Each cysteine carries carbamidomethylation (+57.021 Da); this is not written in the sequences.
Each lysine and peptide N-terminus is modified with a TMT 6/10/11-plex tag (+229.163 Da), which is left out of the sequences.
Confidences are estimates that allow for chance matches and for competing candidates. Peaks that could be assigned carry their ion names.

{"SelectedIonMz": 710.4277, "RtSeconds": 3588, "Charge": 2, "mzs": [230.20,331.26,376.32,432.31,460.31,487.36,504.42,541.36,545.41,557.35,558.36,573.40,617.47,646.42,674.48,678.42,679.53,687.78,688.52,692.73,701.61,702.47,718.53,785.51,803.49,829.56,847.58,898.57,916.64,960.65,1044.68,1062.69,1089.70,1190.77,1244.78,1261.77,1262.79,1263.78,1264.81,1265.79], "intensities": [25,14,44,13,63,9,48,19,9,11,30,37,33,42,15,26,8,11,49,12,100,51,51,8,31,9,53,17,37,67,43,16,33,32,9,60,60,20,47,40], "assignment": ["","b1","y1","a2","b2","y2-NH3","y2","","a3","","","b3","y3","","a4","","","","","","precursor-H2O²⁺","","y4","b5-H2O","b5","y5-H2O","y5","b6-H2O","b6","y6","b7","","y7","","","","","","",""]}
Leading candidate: TELETLQK
Reliability: 99%
PTMs: only the fixed ones | Mass error: +1.6 ppm | Explained intensity: 56% | Bond coverage: 7 of 7 | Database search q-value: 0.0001 | Protein match: DnaJ homolog subfamily C member 1 (DNAJC1, Q96KC8) | Species: Homo sapiens

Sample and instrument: Species sampled: Homo sapiens. Digestion: trypsin. Which instrument and fragmentation? Orbitrap Fusion Lumos and CID. Fragment tolerance: 0.5 m/z.